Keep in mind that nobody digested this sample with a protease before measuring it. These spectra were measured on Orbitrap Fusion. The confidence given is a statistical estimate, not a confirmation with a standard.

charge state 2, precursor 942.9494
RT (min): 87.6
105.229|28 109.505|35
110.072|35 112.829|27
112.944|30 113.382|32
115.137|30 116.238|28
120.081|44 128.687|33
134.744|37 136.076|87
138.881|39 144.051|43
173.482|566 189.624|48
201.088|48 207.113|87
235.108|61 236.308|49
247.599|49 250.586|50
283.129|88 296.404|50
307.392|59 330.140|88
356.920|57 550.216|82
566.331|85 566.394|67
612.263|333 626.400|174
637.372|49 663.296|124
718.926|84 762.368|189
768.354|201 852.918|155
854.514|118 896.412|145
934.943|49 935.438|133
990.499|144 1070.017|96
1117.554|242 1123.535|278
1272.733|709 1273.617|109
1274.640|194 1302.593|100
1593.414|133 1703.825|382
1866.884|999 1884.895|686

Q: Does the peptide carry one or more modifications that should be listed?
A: No modifications to list.

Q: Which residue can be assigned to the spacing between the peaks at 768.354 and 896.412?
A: A gap of 128.058 fits glutamine (Q), residue mass 128.059.

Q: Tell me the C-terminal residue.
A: Tyrosine, Y.

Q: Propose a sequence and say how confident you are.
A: YAEADIVNLQGVTGGNTY [90%]

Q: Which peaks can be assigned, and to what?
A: {"283.129": "y2", "612.263": "y6", "768.354": "y8", "896.412": "y9", "1123.535": "y11", "235.108": "b2", "550.216": "b5", "663.296": "b6", "762.368": "b7", "1117.554": "b10", "1703.825": "b17", "207.113": "a2", "1884.895": "parent", "330.140": "internal TGGN", "136.076": "immonium Y"}

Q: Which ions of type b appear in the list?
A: b2, b5, b6, b7, b10 and b17.

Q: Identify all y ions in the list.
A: y2, y6, y8, y9 and y11.

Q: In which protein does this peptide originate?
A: Discoidin domain-containing receptor 2 (DDR2, Q16832), residues 521 to 538.

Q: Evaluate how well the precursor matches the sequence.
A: The m/z calculates to 942.9523, so the error is -3.1 ppm.